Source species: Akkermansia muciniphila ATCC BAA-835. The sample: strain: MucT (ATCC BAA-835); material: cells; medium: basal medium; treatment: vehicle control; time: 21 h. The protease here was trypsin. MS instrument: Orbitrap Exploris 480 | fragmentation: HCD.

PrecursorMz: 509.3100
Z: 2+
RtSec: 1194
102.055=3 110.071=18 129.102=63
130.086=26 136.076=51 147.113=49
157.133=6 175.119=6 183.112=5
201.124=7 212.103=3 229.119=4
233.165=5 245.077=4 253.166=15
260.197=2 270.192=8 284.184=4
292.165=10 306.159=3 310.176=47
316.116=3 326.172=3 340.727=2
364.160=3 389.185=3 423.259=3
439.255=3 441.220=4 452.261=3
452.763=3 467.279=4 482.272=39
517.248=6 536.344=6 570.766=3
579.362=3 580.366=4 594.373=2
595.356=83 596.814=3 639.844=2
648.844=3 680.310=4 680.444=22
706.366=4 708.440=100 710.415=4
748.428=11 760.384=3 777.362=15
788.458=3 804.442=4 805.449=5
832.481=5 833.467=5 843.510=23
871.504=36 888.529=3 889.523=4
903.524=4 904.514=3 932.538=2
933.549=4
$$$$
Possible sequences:
1. LRPDLIYK | 99%
Modified residues: none
Calculated monoisotopic mass: 1016.6019 Da
Explained intensity: 78%
Bonds covered: 6 of 7
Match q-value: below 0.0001
Neutral mass: 1016.605 Da
Residues the ladder does not order: P3-D4
Peak labels:
- 708.440: b6
- 595.356: b5
- 129.102: y1-H2O
- 136.076: immonium Y
- 147.113: y1
- 310.176: y2
- 482.272: b4
- 871.504: b7
- 130.086: y1-NH3
- 843.510: a7
- 680.444: a6
- 253.166: b2-NH3
- 748.428: y6
- 292.165: y2-H2O
- 270.192: b2
- 201.124: internal DL-CO
- 536.344: y4
- 229.119: internal DL
- 326.172: internal PDL
- 452.763: y7^2+
- 439.255: internal PDLI
- 423.259: y3